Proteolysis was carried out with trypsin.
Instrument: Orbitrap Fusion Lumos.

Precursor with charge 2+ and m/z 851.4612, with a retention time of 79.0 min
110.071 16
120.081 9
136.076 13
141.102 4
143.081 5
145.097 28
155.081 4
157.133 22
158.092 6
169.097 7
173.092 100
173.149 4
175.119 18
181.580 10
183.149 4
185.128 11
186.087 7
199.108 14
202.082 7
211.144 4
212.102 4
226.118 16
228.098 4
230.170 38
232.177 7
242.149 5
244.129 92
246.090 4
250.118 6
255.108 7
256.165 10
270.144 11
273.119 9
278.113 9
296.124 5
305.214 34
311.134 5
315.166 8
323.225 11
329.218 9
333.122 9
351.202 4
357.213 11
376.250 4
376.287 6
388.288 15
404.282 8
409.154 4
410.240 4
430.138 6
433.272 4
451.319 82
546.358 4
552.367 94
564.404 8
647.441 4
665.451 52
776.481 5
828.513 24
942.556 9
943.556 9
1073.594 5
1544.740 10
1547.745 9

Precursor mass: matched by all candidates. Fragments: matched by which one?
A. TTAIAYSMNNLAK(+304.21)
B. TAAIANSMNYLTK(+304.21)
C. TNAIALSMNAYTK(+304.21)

Selected: B, TAAIANSMNYLTK(+304.21). Ion matches (b and y): 1 for A, 9 for B and 2 for C.

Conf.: very strong
What each peak is: 136.076 -> imm. Y; 143.081 -> int(AA); 145.097 -> a2; 155.081 -> b2-H2O; 157.133 -> int(AI-CO); 158.092 -> int(AN-CO); 173.092 -> b2; 185.128 -> int(AI); 186.087 -> int(AN); 202.082 -> int(NS); 226.118 -> b3-H2O; 244.129 -> b3; 246.090 -> int(MN); 250.118 -> int(NY-CO); 255.108 -> int(ANS-H2O); 256.165 -> int(AAI); 273.119 -> int(ANS); 278.113 -> int(NY); 305.214 -> tag ion; 329.218 -> a4; 333.122 -> int(NSM); 357.213 -> b4; 409.154 -> int(MNY); 410.240 -> b5-H2O; 451.319 -> y1; 552.367 -> y2; 647.441 -> y3-H2O; 665.451 -> y3; 828.513 -> y4; 942.556 -> y5; 943.556 -> y5+i; 1073.594 -> y6